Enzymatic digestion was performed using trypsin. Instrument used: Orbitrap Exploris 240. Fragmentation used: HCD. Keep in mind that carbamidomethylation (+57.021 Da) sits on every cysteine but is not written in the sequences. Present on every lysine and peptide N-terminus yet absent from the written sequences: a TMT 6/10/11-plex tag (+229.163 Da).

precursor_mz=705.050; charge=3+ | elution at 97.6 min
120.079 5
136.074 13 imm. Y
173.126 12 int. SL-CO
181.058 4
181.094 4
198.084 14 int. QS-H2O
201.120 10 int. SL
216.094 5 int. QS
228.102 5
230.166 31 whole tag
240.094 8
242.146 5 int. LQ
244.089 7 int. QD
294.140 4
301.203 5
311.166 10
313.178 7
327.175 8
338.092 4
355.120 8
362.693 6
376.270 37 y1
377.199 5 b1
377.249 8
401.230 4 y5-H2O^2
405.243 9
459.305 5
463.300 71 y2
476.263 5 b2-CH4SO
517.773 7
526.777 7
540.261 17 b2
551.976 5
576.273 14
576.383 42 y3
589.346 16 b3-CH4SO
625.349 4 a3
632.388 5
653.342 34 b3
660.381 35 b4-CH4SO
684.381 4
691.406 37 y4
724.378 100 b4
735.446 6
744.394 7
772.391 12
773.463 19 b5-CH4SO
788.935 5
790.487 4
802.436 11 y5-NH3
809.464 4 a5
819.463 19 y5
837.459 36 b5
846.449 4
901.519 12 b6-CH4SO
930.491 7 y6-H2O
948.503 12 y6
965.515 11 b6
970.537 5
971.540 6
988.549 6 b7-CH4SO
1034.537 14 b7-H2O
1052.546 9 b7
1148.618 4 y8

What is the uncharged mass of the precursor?
2112.128 Da, calculated as (m/z − 1.00728) × 3.

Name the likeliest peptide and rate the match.
M[+15.9949]YLALQSLEQDLSK
Certainty: almost certain
Other contenders: none close

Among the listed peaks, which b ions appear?
b1, b2, b3, b4, b5, b6 and b7.

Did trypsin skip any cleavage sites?
Count: 0.

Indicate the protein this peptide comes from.
Mediator of RNA polymerase II transcription subunit 1 (Med1, Q925J9), residues 173 to 186.

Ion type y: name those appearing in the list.
y1, y2, y3, y4, y5, y6 and y8.